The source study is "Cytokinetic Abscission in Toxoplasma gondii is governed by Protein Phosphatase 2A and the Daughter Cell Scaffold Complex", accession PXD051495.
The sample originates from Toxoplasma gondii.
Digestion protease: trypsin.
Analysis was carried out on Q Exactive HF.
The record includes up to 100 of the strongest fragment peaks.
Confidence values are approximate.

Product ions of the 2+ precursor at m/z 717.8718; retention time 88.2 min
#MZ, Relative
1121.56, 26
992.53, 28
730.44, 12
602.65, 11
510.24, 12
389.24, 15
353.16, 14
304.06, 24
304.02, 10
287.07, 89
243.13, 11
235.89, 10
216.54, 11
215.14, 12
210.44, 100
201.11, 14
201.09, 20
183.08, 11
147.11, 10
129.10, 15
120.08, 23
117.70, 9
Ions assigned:
y1 +K	147.11
y3 +LE	389.24
y6 +DLL	730.44
y8 +DF	992.53
y9 +E	1121.56
b2 +EA	201.09
y1-H2O	129.10
b2-H2O	183.08
immonium F	120.08
Putative peptide: EALEDFDLLLEK 0.99
Calculated monoisotopic mass: 1433.7290 Da
Matched intensity: 33%
Cleavages seen: 6 of 11
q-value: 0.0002
Protein: Transmembrane protein (TGRH88_045940, A0A7J6K0G5)
Protein positions: 205-216
Taxon: Toxoplasma gondii